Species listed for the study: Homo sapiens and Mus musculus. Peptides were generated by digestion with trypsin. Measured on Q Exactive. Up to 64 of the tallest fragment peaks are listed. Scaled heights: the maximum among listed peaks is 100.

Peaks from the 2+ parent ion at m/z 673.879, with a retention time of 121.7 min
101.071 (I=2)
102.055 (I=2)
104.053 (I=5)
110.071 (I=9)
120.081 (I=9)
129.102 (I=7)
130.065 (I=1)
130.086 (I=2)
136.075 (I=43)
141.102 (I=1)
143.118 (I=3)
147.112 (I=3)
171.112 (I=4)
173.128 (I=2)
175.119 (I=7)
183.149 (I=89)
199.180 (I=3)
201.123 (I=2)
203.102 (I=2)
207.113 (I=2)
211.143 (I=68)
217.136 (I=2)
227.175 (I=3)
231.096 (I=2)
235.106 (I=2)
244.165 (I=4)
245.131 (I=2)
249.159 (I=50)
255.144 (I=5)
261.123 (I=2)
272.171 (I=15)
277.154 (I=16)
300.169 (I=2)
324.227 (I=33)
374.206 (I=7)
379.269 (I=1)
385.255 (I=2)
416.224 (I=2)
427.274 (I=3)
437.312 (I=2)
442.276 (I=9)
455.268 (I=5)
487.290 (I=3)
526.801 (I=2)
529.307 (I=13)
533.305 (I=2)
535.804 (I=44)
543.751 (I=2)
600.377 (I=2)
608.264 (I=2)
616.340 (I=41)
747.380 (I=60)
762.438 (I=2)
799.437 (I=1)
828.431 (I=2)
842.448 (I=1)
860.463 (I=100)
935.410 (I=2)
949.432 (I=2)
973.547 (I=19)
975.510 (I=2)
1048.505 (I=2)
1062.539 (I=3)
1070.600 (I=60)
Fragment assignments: 175.119 is y(1) +R; 272.171 is y(2) +P; 385.255 is y(3) +L; 442.276 is y(4) +G; 529.307 is y(5) +S; 616.340 is y(6) +S; 747.380 is y(7) +M; 860.463 is y(8) +L; 973.547 is y(9) +I; 1070.600 is y(10) +P; 535.804 is y(10)^2; 277.154 is b(2) +LY; 374.206 is b(3) +P; 487.290 is b(4) +I; 600.377 is b(5) +L; 255.144 is y(2)-17; 842.448 is y(8)-18; 526.801 is y(10)-18^2; 249.159 is a(2); 143.118 is internal GL-28; 171.112 is internal GL; 183.149 is internal PI-28; 199.180 is internal IL-28; 211.143 is internal PI; 217.136 is internal LM-28; 227.175 is internal IL; 245.131 is internal LM; 261.123 is internal YP; 324.227 is internal PIL; 455.268 is internal PILM; 104.053 is imm(M); 136.075 is imm(Y)
Best match: LYPILMSSGLPR [99%]
PTMs: none
Elemental formula: C62H103N15O16S
Calculated mass: 1345.7428 Da
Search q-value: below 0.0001
Observed mass: 1345.743 Da
Order not shown by the fragments: L1-Y2